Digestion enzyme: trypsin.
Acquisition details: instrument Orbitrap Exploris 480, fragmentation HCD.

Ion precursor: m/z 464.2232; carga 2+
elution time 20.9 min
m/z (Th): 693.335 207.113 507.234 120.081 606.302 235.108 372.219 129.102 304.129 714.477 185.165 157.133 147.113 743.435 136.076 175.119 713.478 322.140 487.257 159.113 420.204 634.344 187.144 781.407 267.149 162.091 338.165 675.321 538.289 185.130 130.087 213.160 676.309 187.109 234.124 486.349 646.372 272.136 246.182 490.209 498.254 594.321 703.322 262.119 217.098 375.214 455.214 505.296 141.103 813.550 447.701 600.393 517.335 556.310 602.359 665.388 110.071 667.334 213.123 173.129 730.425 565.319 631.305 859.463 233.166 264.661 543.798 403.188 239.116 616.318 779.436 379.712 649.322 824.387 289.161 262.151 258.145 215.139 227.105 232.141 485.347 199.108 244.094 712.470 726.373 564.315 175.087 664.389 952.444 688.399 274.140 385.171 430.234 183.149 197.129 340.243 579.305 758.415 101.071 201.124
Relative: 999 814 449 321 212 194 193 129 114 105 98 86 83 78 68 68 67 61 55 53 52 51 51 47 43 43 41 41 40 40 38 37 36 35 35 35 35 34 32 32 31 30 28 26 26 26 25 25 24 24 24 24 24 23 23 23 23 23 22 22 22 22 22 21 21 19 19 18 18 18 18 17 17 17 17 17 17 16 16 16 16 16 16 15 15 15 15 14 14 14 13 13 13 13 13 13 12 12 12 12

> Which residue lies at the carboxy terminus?
R, arginine.

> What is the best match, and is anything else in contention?
SFSVSMNR
Confidence: 99%

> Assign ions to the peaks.
120.081: imm F, 159.113: internal SV-CO, 175.119: y(1), 187.109: internal SV, 207.113: a(2), 217.098: b(2)-H2O, 235.108: b(2), 272.136: y(2)-NH3, 274.140: internal SVS, 289.161: y(2), 304.129: b(3)-H2O, 322.140: b(3), 338.165: y(6)-H2O 2+, 420.204: y(3), 455.214: precursor-H2O 2+, 490.209: y(4)-NH3, 507.234: y(4), 606.302: y(5), 675.321: y(6)-H2O, 676.309: y(6)-NH3, 693.335: y(6)

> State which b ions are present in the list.
b2 and b3.

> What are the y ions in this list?
y1, y2, y3, y4, y5 and y6.

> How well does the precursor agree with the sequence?
The theoretical value, m/z 464.2213, yields a relative error of +4.1 ppm.